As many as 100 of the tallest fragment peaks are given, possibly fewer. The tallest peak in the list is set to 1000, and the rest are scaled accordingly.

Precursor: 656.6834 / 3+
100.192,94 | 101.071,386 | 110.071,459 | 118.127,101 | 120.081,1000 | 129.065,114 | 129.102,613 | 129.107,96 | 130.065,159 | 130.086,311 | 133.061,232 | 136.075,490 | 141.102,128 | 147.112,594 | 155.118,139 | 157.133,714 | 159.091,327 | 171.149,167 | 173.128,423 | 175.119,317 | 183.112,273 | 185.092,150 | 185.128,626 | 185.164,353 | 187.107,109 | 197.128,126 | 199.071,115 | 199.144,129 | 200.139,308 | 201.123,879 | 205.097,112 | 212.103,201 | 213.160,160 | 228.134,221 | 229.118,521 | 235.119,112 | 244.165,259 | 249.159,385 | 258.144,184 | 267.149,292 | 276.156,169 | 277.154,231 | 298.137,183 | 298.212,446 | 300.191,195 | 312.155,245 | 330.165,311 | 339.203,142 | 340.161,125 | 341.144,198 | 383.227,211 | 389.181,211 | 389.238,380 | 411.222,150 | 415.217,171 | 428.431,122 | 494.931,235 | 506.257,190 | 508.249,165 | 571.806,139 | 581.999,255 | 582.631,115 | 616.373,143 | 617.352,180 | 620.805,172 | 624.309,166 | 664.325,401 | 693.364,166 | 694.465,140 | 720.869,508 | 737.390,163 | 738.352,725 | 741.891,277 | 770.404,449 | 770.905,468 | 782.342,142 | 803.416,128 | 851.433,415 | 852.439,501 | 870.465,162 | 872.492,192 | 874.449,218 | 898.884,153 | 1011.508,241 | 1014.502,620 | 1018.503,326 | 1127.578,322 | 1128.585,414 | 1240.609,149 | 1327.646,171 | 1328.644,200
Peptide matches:
  LDTVVISTQHAADIDLEK: confident, 99%
Modified residues: none
Theoretical neutral mass: 1967.0211 Da
Precursor mass error: +3.7 ppm
Matched intensity: 36%
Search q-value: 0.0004
From protein: S-adenosylmethionine synthase (metK, P9WGV1)
Taxon: Mycobacterium tuberculosis
Measured neutral mass: 1967.028 Da
Order not shown by the fragments: L1-D2, T8-Q9, A12-D13, I14-D15
Interpreted peaks:
101.071: immonium Q
110.071: immonium H
129.102: y1-18
130.086: y1-17
147.112: y1
201.123: a2
229.118: b2
258.144: y2-18
276.156: y2
300.191: internal-TVV
312.155: b3-18
330.165: b3
389.238: y3
411.222: b4-18
415.217: internal-DTVV
506.257: y9^2
617.352: y5
620.805: y11^2
664.325: y12^2
720.869: y13^2
770.404: y14^2
770.905: y14^2 M+1
803.416: y7
870.465: y16^2
874.449: y8
1011.508: y9
1240.609: y11
1327.646: y12
1328.644: y12 M+1

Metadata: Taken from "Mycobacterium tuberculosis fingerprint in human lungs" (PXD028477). The study's record names Homo sapiens and Mycobacterium tuberculosis H37Rv. Experimental condition: material: exhaled breath condensate; extract: total protein, trypsin digest. The digesting enzyme was trypsin. Measurements were performed with Q Exactive HF-X as the instrument.